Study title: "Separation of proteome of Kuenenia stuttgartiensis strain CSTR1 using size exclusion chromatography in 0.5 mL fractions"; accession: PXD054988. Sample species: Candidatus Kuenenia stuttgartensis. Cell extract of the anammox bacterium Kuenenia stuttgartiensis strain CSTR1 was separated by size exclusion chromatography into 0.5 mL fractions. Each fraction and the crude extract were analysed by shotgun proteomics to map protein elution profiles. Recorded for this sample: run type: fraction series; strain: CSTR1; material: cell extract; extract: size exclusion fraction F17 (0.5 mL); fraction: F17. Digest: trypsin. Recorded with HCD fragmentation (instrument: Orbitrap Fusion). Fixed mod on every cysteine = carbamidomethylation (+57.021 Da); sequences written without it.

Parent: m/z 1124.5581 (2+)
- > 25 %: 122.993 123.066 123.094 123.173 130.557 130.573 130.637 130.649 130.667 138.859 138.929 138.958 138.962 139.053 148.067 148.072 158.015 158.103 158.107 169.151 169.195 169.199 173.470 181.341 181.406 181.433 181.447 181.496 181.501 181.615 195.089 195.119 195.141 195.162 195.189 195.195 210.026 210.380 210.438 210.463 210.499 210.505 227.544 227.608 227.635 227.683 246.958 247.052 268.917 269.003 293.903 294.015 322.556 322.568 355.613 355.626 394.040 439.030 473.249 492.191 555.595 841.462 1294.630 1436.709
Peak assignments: 473.249 [y4], 1294.630 [y11], 1436.709 [y13]
What it could be:
1. IDNVADAIAAFEETLTTPNSR: uncertain, 55%
Measured neutral mass: 2247.102 Da